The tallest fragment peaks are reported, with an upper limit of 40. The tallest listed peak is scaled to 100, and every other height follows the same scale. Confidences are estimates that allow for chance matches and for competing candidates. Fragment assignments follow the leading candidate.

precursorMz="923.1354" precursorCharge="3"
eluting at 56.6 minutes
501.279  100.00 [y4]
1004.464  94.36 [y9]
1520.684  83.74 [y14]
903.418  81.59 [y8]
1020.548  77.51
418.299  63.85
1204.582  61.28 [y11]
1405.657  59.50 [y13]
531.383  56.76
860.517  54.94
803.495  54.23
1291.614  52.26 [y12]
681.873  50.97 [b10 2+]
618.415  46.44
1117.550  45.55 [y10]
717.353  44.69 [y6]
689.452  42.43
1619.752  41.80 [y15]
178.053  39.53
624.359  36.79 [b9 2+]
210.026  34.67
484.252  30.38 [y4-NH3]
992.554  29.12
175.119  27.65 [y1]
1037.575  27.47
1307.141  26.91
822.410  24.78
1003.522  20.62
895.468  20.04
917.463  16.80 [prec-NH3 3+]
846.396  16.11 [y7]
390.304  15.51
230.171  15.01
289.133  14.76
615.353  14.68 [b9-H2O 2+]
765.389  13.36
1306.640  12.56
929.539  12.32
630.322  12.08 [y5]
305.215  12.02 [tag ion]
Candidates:
1. IISANGC(cam)K(tmtpro)VDNSSLTGESEPQTR - firm, 99%
Molecular formula: C107[13C]7H192N32[15N]2O43S | Theoretical neutral mass: 2766.3779 Da | Error: +2.3 ppm | Bonds covered: 13 of 22 | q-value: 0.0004

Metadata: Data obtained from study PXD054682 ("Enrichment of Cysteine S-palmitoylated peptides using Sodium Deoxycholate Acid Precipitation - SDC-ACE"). The study covers Acyrthosiphon pisum and Mus musculus. Sample conditions: material: tissue membrane protein fraction (pooled TMT mix of six tissues); tmt channels: kidney, heart, brain, liver, brown adipose tissue, white adipose tissue (2 replicates each), tissue mixture; extract: SDC-ACE enriched de-palmitoylated peptides; method: TMTpro labelling, high pH RP fractionation, Orbitrap Exploris 480, HCD; fraction: high pH fraction 05. The digestion used trypsin. The experiment used HCD for fragmentation.